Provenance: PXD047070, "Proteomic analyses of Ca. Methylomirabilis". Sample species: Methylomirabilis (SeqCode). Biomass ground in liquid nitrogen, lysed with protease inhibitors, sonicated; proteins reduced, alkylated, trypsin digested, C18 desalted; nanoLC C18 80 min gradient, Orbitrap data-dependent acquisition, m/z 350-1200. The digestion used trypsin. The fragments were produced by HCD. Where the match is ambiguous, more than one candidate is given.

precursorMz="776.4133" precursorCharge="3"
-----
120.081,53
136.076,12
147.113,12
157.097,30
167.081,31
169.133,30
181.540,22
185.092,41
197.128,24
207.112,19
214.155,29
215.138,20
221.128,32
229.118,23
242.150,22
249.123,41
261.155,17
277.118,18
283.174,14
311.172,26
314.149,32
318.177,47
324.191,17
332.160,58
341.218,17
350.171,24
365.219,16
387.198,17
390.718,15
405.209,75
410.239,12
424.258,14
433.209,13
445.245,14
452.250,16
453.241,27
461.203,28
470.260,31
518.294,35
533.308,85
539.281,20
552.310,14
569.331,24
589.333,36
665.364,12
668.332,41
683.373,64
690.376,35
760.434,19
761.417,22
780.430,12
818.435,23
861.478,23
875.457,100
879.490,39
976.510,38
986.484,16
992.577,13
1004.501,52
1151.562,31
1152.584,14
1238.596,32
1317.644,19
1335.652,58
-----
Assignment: QIVEVGGPVIPSFEGGATALSGGGK, 99%
Calculated mass: 2326.2169 Da | Explained intensity: 79% | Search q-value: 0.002 | Precursor neutral mass: 2326.218 Da | Residues whose order the peaks leave open: Q1-I2
Matched peaks: immonium F at 120.081; y1 at 147.113; int(VG) at 157.097; int(PS-H2O) at 167.081; int(PV-CO) at 169.133; int(PS) at 185.092; int(PV) at 197.128; a2 at 214.155; int(VE) at 229.118; b2 at 242.150; int(FE-CO) at 249.123; y3 at 261.155; int(FE) at 277.118; int(VGGP) at 311.172; int(PSF-H2O) at 314.149; y4 at 318.177; b3-NH3 at 324.191; int(PSF) at 332.160; b3 at 341.218; y5-H2O at 387.198; y5 at 405.209; int(IPSF) at 445.245; b4-H2O at 452.250; b4-NH3 at 453.241; int(PSFE) at 461.203; b4 at 470.260; y6 at 518.294; b5-NH3 at 552.310; b5 at 569.331; y7 at 589.333; b7-H2O at 665.364; y15++ at 668.332; b7 at 683.373; y8 at 690.376; y9 at 761.417; b8 at 780.430; y10 at 818.435; b9-H2O at 861.478; y11 at 875.457; b9 at 879.490; y12-H2O at 986.484; b10 at 992.577; y12 at 1004.501; y13 at 1151.562; y14 at 1238.596; y15-H2O at 1317.644; y15 at 1335.652